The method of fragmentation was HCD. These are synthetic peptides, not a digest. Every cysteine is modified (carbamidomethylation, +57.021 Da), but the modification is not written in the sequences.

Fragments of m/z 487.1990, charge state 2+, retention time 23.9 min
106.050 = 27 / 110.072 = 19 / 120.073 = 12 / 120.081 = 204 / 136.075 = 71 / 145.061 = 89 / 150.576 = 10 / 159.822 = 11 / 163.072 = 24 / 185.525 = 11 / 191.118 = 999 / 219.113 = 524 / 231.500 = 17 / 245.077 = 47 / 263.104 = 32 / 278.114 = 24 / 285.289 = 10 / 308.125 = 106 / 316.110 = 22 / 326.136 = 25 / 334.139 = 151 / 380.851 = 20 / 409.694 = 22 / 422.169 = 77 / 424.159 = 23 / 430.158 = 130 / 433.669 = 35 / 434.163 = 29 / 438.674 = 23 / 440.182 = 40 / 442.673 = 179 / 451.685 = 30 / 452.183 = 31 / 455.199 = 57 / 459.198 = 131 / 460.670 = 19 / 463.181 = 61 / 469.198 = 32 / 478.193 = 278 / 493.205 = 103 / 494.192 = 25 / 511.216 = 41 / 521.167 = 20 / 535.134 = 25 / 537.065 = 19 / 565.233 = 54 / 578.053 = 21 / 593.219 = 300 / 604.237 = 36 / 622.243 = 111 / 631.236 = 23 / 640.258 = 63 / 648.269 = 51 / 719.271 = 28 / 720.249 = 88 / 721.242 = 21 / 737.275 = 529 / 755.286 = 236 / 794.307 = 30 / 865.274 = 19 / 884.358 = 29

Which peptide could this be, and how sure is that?
AFDEANYGS [99%]

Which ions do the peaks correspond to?
ion	m/z
a2	191.118
y7-H2O	737.275
b2	219.113
p-H2O^2	478.193
y7	755.286
imm. F	120.081
b3	334.139
int. DEAN	430.158
y6-H2O	622.243
y3-H2O	308.125
y5-H2O	493.205
y2-H2O	145.061
y4-H2O	422.169
imm. Y	136.075
y6	640.258
b4	463.181
b6	648.269
int. DE	245.077
y5	511.216
y4	440.182
int. FD	263.104
b7-NH3	794.307
y1	106.050
y5-NH3	494.192
y3	326.136
y2	163.072
int. NY	278.114
b6-NH3	631.236

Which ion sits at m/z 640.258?
m/z 640.258 is labelled y6, which refers to the last 6 residues (EANYGS), charge 1+.

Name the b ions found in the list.
b2, b3, b4 and b6.